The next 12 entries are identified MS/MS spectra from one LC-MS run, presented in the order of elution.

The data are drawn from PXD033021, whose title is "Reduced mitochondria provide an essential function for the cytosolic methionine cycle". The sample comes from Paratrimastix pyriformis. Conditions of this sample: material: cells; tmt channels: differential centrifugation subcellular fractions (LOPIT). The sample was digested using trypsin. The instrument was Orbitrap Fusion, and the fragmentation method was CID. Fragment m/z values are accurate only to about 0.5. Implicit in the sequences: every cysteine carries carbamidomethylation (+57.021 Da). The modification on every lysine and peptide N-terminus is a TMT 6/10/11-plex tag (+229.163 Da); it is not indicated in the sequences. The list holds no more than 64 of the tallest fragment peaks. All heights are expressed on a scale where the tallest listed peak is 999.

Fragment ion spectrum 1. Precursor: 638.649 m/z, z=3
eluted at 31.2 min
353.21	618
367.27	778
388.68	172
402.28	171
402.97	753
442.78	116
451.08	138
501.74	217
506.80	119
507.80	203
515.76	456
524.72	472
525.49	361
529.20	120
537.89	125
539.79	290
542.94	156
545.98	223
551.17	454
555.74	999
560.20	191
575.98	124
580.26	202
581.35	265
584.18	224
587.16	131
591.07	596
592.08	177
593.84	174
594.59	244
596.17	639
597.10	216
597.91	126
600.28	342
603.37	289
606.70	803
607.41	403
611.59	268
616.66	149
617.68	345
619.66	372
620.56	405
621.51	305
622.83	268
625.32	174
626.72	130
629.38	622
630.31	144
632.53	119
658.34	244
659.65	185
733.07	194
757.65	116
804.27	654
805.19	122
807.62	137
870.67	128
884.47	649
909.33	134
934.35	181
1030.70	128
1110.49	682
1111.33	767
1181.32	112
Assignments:
- 367.27: b_1
- 402.97: b_6++
- 442.78: y_8++
- 515.76: b_8++
- 537.89: b_14+++
- 555.74: y_10++
- 584.18: y_5-NH3
- 591.07: y_11++
- 596.17: b_4
- 597.10: b_4 isotope
- 658.34: y_6
- 804.27: b_6
- 805.19: b_6 isotope
- 870.67: b_15++
- 884.47: y_8
- 1030.70: b_8
- 1110.49: y_10
Assignment: HSAAHAPEPEGPEAER [99%]
Mods: only the fixed ones
Monoisotopic mass: 1912.9230 Da
Backbone bonds with an ion: 8 of 15
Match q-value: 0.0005
Protein's organism: Paratrimastix pyriformis

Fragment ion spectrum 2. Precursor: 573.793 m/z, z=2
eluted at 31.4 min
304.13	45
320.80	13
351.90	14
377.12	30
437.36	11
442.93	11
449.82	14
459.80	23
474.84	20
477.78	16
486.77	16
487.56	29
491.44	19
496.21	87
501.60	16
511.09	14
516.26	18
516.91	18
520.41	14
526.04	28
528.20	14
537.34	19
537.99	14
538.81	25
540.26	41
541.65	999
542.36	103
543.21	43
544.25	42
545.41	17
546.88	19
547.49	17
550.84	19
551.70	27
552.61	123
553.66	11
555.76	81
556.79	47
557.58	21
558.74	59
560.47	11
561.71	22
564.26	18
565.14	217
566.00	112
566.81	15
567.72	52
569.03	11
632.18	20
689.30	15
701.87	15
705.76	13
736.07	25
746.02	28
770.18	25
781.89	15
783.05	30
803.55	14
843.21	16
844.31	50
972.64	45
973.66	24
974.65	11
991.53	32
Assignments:
- 304.13: y_2
- 377.12: b_1
- 632.18: b_4
Assignment: M(ox)PSANPER [90%]
Mods: oxidation on M1
Monoisotopic mass: 1145.5702 Da
Backbone bonds with an ion: 3 of 7
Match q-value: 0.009
Protein's organism: Paratrimastix pyriformis

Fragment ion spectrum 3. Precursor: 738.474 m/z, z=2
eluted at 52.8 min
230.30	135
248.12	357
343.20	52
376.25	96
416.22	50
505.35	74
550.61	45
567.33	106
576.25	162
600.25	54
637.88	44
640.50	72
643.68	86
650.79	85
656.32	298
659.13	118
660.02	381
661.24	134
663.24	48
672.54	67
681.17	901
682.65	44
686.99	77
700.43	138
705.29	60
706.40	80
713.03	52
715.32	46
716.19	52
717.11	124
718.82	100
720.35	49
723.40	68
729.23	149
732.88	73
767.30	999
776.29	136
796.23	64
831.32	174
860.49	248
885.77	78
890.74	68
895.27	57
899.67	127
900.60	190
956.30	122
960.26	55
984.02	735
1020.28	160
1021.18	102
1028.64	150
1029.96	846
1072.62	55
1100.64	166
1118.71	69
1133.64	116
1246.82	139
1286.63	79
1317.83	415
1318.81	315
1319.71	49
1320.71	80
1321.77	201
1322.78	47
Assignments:
- 343.20: b_1
- 376.25: y_1
- 505.35: y_2
- 567.33: y_6++
- 576.25: y_3
- 672.54: a_2
- 700.43: b_2
- 705.29: y_4
- 729.23: precursor-H2O++
- 776.29: y_5
- 900.60: b_4
- 1072.62: a_6
- 1100.64: b_6
- 1133.64: y_6
Assignment: IKAEAEK [90%]
Mods: only the fixed ones
Monoisotopic mass: 1474.9328 Da
Backbone bonds with an ion: 6 of 6
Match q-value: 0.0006
Protein's organism: Paratrimastix pyriformis

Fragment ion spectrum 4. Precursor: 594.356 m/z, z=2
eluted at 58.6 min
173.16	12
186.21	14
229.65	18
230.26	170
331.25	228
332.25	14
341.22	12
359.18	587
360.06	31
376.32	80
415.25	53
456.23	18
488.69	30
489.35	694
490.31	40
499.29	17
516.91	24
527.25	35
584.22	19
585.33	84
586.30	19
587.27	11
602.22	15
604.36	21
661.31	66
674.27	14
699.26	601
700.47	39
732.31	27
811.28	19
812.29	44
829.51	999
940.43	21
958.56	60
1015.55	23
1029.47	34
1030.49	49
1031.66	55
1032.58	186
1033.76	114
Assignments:
- 331.25: a_1 or y_4++
- 359.18: b_1
- 360.06: b_1 isotope
- 376.32: y_1
- 415.25: y_6++
- 456.23: b_2
- 489.35: y_2
- 490.31: y_2 isotope
- 499.29: a_3
- 527.25: b_3
- 585.33: precursor-H2O++
- 604.36: y_3
- 661.31: y_4
- 699.26: b_5
- 732.31: y_5
- 812.29: b_6
- 829.51: y_6
Assignment: EPAGDLK [99%]
Mods: only the fixed ones
Monoisotopic mass: 1186.6963 Da
Backbone bonds with an ion: 6 of 6
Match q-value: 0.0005

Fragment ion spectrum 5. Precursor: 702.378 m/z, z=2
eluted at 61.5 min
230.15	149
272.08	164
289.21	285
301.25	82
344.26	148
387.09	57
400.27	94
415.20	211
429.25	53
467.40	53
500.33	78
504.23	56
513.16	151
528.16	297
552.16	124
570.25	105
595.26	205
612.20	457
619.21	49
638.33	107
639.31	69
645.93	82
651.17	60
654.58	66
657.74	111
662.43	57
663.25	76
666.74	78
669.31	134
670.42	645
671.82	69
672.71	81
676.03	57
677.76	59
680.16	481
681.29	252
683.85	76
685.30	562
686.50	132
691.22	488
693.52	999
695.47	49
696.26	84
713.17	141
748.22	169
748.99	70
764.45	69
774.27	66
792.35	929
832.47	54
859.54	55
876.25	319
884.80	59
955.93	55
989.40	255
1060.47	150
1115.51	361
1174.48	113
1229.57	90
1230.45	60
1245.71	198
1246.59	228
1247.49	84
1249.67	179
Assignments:
- 272.08: y_2-NH3
- 289.21: y_2
- 344.26: b_1
- 387.09: a_2
- 415.20: b_2
- 500.33: a_3
- 528.16: b_3
- 595.26: y_5-NH3
- 612.20: y_5
- 663.25: a_4
- 691.22: b_4
- 693.52: precursor-H2O++
- 696.26: y_6-NH3
- 713.17: y_6
- 764.45: a_5
- 774.27: b_5-H2O
- 792.35: b_5
- 876.25: y_7
- 989.40: y_8
- 1060.47: y_9
- 1115.51: b_8
- 1229.57: b_9
- 1230.45: b_9 isotope
Assignment: NALYTPPENR [99%]
Mods: only the fixed ones
Monoisotopic mass: 1402.7408 Da
Backbone bonds with an ion: 7 of 9
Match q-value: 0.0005
Protein's organism: Paratrimastix pyriformis

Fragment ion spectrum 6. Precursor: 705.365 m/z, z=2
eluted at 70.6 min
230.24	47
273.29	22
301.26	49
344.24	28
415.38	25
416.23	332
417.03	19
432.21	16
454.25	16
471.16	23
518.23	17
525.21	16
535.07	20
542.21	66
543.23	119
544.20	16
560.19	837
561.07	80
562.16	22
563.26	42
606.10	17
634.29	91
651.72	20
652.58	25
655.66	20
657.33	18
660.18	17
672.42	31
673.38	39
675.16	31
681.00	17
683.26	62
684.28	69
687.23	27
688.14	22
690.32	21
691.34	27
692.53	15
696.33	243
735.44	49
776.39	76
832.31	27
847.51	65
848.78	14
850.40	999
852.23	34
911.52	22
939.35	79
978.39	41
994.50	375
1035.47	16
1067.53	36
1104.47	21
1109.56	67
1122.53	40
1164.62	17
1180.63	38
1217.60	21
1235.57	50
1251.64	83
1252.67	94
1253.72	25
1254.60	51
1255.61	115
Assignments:
- 273.29: a_1
- 301.26: b_1
- 416.23: b_2
- 432.21: y_4
- 542.21: y_5-H2O
- 543.23: y_5-NH3
- 544.20: y_5-NH3 isotope
- 560.19: y_5
- 561.07: y_5 isotope
- 563.26: b_3
- 634.29: b_4
- 657.33: y_6-H2O
- 696.33: precursor-H2O++
- 735.44: b_5
- 776.39: y_7
- 832.31: b_6-H2O
- 847.51: y_8
- 850.40: b_6
- 978.39: b_7
- 994.50: y_9
- 1035.47: b_8
- 1104.47: b_9-H2O
- 1109.56: y_10
- 1122.53: b_9
- 1217.60: b_10-H2O
- 1235.57: b_10
Assignment: ADFATDQGSLR [99%]
Mods: only the fixed ones
Monoisotopic mass: 1408.7149 Da
Backbone bonds with an ion: 10 of 10
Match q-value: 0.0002
Protein's organism: Paratrimastix pyriformis

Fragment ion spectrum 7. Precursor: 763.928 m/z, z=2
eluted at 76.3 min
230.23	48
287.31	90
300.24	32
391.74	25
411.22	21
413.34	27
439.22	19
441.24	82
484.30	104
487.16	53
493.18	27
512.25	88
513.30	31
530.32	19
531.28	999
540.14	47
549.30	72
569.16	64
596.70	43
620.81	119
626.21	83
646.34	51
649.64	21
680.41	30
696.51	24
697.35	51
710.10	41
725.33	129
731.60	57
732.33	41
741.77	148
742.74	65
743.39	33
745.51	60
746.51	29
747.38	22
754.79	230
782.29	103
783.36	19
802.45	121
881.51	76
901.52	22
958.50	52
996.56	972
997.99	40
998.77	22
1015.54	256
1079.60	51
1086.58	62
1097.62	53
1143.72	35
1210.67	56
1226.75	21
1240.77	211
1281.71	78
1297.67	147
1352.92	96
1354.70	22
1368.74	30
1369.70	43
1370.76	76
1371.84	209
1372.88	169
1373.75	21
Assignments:
- 287.31: b_1
- 300.24: y_3-NH3
- 441.24: b_3
- 484.30: a_4
- 512.25: b_4
- 531.28: y_5
- 620.81: y_14++
- 626.21: b_6
- 646.34: y_6
- 725.33: b_7
- 745.51: y_7
- 746.51: y_7 isotope
- 754.79: precursor-H2O++
- 782.29: b_8
- 783.36: b_8 isotope
- 802.45: y_8
- 881.51: b_9
- 901.52: y_9
- 958.50: y_10
- 996.56: b_10
- 1015.54: y_11
- 1079.60: b_11-H2O
- 1086.58: y_12
- 1097.62: b_11
- 1143.72: y_13
- 1210.67: b_12
- 1240.77: y_14
- 1281.71: b_13
- 1352.92: b_14
Assignment: GPGAGGVGVDTLAAR [99%]
Mods: only the fixed ones
Monoisotopic mass: 1525.8415 Da
Backbone bonds with an ion: 14 of 14
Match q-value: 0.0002
Protein's organism: Paratrimastix pyriformis

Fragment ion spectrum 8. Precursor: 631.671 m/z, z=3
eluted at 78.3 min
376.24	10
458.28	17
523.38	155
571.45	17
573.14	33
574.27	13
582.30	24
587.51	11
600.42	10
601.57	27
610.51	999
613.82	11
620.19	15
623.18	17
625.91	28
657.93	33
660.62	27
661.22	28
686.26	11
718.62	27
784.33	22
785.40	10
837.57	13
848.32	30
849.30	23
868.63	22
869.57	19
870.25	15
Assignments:
- 523.38: b_5++
- 573.14: b_3
- 574.27: b_3 isotope
- 601.57: b_7++
- 625.91: precursor-H2O+++
- 657.93: b_8++
- 718.62: y_10++
- 848.32: y_7
Assignment: LDDKDGVLPM(ox)CR [90%]
Mods: oxidation on M10
Monoisotopic mass: 1891.9901 Da
Backbone bonds with an ion: 5 of 11
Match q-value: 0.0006
Protein's organism: Paratrimastix pyriformis

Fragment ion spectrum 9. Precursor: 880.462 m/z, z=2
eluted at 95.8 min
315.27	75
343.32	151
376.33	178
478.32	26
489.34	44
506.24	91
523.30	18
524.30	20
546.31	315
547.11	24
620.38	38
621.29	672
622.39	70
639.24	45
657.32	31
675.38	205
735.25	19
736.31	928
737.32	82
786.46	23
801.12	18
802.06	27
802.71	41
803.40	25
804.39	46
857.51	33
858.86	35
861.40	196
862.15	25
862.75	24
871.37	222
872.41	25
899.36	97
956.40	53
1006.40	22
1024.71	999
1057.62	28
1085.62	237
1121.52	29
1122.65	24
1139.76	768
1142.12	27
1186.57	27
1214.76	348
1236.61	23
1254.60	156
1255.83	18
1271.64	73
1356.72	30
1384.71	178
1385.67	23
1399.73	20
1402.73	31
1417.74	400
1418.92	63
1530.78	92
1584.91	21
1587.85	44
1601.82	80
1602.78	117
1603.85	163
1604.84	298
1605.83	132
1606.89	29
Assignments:
- 315.27: a_1
- 343.32: b_1
- 376.33: y_1
- 478.32: a_2
- 489.34: y_2
- 506.24: b_2
- 546.31: y_3
- 621.29: b_3
- 622.39: b_3 isotope
- 657.32: y_4-H2O
- 675.38: y_4
- 736.31: b_4
- 737.32: b_4 isotope
- 786.46: y_5-H2O
- 804.39: y_5
- 861.40: y_6
- 899.36: b_5
- 956.40: b_6
- 1024.71: y_7
- 1057.62: a_7
- 1085.62: b_7
- 1121.52: y_8-H2O
- 1139.76: y_8
- 1186.57: a_8
- 1214.76: b_8
- 1236.61: y_9-H2O
- 1254.60: y_9
- 1271.64: b_9
- 1356.72: a_10
- 1384.71: b_10
- 1385.67: b_10 isotope
- 1399.73: y_10-H2O
- 1417.74: y_10
- 1418.92: y_10 isotope
Assignment: IYDDYGEEGLK [99%]
Mods: only the fixed ones
Monoisotopic mass: 1758.9082 Da
Backbone bonds with an ion: 10 of 10
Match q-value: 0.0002
Protein's organism: Paratrimastix pyriformis

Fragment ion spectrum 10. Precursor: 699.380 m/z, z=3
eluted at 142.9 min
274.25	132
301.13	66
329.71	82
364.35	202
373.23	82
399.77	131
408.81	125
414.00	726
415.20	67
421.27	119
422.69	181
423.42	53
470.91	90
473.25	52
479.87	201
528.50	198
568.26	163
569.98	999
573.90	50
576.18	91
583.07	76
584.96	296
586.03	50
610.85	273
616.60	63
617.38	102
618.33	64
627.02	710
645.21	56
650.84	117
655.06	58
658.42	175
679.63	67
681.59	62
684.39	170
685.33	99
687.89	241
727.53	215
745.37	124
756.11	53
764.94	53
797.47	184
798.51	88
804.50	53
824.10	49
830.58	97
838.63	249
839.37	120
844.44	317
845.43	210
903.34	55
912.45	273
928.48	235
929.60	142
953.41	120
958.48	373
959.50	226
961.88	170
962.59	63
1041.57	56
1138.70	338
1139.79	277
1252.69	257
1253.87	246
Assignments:
- 274.25: y_2
- 301.13: b_1
- 421.27: y_3
- 528.50: b_8++
- 568.26: y_4
- 569.98: y_9++
- 584.96: b_9++
- 627.02: y_10++
- 650.84: b_10++
- 658.42: b_4
- 745.37: b_5
- 756.11: b_12-H2O++
- 764.94: b_12++
- 797.47: y_6
- 798.51: y_6 isotope
- 838.63: b_13++
- 844.44: b_6
- 845.43: b_6 isotope
- 912.45: b_14++
- 928.48: y_7
- 929.60: y_7 isotope
- 958.48: b_7
- 959.50: b_7 isotope
- 961.88: b_15++
- 1041.57: y_8
- 1138.70: y_9
- 1139.79: y_9 isotope
- 1252.69: y_10
- 1253.87: y_10 isotope
Assignment: ALPM(ox)SVNPIMTQFFVR [99%]
Mods: oxidation on M4
Monoisotopic mass: 2095.1161 Da
Backbone bonds with an ion: 12 of 15
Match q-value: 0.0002
Protein's organism: Paratrimastix pyriformis

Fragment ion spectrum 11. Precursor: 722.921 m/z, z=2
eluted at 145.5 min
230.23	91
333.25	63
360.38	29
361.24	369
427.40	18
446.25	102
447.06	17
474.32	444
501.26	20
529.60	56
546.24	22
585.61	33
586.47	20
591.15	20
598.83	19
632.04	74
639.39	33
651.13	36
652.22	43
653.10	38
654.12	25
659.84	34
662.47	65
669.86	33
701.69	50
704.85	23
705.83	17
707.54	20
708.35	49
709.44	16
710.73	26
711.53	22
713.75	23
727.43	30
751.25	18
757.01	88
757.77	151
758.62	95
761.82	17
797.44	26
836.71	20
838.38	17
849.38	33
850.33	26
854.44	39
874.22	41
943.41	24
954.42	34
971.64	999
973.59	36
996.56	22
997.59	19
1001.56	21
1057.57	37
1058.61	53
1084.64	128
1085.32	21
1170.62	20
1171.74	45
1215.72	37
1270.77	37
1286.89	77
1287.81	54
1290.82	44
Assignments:
- 333.25: a_1
- 361.24: b_1
- 446.25: a_2
- 474.32: b_2
- 854.44: b_5
- 971.64: y_8
- 973.59: a_6
- 1001.56: b_6
- 1058.61: b_7
- 1084.64: y_9
- 1171.74: b_8
- 1270.77: b_9
Assignment: MIPPWFGIVR [99%]
Mods: only the fixed ones
Monoisotopic mass: 1443.8264 Da
Backbone bonds with an ion: 7 of 9
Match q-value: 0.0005
Protein's organism: Paratrimastix pyriformis

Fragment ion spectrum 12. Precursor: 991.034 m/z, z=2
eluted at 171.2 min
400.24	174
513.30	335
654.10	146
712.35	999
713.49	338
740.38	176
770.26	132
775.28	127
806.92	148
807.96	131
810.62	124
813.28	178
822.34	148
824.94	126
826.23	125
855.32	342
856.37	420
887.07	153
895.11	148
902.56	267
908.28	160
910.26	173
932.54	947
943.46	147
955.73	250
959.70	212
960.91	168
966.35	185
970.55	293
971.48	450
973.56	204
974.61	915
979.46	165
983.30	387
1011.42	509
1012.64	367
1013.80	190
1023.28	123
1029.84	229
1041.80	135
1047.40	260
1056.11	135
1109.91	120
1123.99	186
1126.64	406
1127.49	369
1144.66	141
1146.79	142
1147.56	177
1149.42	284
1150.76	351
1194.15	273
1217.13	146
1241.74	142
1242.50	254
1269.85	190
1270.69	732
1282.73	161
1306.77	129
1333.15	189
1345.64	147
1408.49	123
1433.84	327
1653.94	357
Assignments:
- 400.24: b_2
- 513.30: b_3
- 712.35: y_6
- 713.49: y_6 isotope
- 740.38: b_5
- 855.32: b_6
- 970.55: b_7
- 1011.42: y_9
- 1126.64: y_10
- 1241.74: y_11 or a_10
- 1269.85: b_10
Assignment: VALNLDDALDYLGFGR [90%]
Mods: only the fixed ones
Monoisotopic mass: 1980.0519 Da
Backbone bonds with an ion: 6 of 15
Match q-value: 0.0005
Protein's organism: Paratrimastix pyriformis